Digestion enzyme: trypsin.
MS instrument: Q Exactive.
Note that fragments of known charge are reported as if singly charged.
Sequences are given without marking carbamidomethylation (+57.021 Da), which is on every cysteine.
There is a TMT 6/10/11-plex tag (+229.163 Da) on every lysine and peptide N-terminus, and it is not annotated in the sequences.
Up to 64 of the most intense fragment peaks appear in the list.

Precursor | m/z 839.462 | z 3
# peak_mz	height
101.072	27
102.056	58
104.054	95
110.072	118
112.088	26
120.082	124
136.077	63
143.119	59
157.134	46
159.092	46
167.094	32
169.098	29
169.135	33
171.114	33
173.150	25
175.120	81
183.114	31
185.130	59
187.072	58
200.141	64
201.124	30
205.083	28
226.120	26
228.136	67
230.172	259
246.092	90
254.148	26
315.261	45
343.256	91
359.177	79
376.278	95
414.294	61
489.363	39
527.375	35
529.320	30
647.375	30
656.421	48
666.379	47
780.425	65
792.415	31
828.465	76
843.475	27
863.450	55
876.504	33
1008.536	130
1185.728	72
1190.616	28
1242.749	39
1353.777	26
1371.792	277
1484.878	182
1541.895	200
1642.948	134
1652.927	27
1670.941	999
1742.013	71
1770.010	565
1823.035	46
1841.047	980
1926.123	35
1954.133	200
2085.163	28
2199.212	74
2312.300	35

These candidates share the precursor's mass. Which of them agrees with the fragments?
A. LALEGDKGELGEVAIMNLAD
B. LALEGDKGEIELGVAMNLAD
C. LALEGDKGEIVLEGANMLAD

Result: A, LALEGDKGELGEVAIMNLAD.

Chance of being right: 99%
Explained peaks: 102.056 imm. E, 104.054 imm. M, 143.119 internal LG-CO, 157.134 internal AL-CO, 171.114 internal LG, 185.130 internal AL, 187.072 y2-H2O, 200.141 internal NL-CO, 205.083 y2, 228.136 internal NL, 230.172 tag ion, 246.092 internal MN, 315.261 a1, 343.256 b1, 359.177 internal IMN, 414.294 b2, 527.375 b3, 656.421 b4, 828.465 b6, 876.504 b13-H2O(2+), 1185.728 b7, 1242.749 b8, 1353.777 b9-H2O, 1371.792 b9, 1484.878 b10, 1541.895 b11, 1642.948 a12, 1652.927 b12-H2O, 1670.941 b12, 1742.013 a13, 1770.010 b13, 1823.035 b14-H2O, 1841.047 b14, 1954.133 b15, 2085.163 b16, 2199.212 b17, 2312.300 b18